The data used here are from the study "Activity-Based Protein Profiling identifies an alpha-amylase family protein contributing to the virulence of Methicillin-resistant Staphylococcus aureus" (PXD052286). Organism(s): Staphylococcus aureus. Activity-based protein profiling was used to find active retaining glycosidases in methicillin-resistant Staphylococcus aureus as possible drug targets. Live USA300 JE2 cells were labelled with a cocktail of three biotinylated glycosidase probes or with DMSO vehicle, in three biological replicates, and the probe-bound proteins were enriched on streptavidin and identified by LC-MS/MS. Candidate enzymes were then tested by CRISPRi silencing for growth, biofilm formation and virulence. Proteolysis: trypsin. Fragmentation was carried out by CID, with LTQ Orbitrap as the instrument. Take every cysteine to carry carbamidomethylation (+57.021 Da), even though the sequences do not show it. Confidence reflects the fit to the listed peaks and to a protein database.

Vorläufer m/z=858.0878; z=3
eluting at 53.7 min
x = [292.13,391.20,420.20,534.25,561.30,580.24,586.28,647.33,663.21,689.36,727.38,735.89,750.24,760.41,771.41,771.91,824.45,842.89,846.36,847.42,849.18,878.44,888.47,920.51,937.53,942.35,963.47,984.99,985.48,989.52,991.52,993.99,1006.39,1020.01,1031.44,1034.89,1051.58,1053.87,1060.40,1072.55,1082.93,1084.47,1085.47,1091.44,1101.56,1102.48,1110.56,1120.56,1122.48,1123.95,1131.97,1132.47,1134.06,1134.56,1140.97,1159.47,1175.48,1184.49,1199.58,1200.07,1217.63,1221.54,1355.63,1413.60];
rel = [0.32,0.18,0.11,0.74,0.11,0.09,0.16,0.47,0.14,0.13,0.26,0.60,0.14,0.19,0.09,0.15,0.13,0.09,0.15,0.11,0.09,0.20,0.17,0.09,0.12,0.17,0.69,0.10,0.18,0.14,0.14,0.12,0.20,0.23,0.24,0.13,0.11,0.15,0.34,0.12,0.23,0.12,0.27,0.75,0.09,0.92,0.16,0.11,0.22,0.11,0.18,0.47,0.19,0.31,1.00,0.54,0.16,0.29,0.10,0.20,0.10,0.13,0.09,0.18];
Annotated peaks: 420.20 y3 +NMR, 534.25 y4 +N, 647.33 y5 +L, 760.41 y6 +L, 888.47 y7 +Q, 989.52 y8 +T, 1217.63 y10 +DL, 735.89 y13 2+ +PGV, 771.41 y14 2+ +A, 993.99 y18 2+, 586.28 b6, 1031.44 b10, 1102.48 b11 +A, 1355.63 b14 +PGV, 727.38 y13-NH3 2+, 984.99 y18-H2O 2+, 985.48 y18-NH3 2+, 1084.47 b11-H2O, 1085.47 b11-NH3, 771.91 y14 2+ M+1
Ranking:
1) TGDVNVEMNAAPGVDLTQLLNNMR (fairly confident)
Mods: none; Formula: C106H178N32O38S2; Protein: Keratin, type I cytoskeletal 10 (KRT10, P13645); Protein's organism: Homo sapiens; Precursor neutral mass: 2571.242 Da; Specificity: one end was not made by the enzyme